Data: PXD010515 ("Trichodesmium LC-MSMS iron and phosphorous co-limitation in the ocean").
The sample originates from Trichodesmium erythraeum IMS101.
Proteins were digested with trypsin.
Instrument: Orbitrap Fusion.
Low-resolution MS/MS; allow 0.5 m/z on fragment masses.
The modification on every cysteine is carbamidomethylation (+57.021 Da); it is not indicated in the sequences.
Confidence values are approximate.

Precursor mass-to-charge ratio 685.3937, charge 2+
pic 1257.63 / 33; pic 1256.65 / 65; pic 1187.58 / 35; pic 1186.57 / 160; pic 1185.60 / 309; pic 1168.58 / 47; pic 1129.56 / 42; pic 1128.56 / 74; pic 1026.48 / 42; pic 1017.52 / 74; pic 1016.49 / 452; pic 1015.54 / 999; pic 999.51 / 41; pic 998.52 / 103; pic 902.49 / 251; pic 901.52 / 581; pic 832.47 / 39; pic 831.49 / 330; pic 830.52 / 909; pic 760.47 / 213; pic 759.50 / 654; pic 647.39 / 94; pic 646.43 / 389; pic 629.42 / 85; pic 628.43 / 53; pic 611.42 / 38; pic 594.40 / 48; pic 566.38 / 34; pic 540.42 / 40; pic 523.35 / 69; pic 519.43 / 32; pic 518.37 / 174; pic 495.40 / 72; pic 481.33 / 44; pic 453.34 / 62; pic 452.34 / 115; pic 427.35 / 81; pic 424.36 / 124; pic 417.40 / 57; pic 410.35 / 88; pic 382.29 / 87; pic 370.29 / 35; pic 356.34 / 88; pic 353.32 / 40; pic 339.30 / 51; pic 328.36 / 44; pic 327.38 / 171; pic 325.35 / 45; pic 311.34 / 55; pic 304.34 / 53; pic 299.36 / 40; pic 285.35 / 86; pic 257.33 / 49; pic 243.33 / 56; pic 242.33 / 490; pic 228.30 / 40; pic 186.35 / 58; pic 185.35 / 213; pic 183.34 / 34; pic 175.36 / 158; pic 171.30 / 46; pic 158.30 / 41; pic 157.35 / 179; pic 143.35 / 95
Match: LAGLNAAIQTIER
Estimated confidence: 0.99
Alternative assignments: -
Molecular formula: C59H104N18O19 | Backbone bonds with an ion: 12 of 12 | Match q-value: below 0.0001 | Protein: Uncharacterized protein (Tery_0068, Q11A97) | Position in protein: 47-59 | Organism: Trichodesmium erythraeum | Precursor neutral mass: 1368.773 Da | Order not shown by the fragments: none
Peak labels:
y1	175.36
y2	304.34
y3	417.40
y4	518.37
y5	646.43
y6	759.50
y7	830.52
y8	901.52
y9	1015.54
y10	1128.56
y11	1185.60
y12	1256.65
b2	185.35
b3	242.33
b6	540.42
b7	611.42
y5-H2O	628.43
y9-NH3	998.52
b5-NH3	452.34
b6-NH3	523.35
b7-NH3	594.40
a2	157.35
a4	327.38
y4 isotope	519.43
y5 isotope	647.39
y6 isotope	760.47
y7 isotope	831.49
y8 isotope	902.49
y9-NH3 isotope	999.51
y9 isotope	1016.49
y10 isotope	1129.56
y11 isotope	1186.57
y12 isotope	1257.63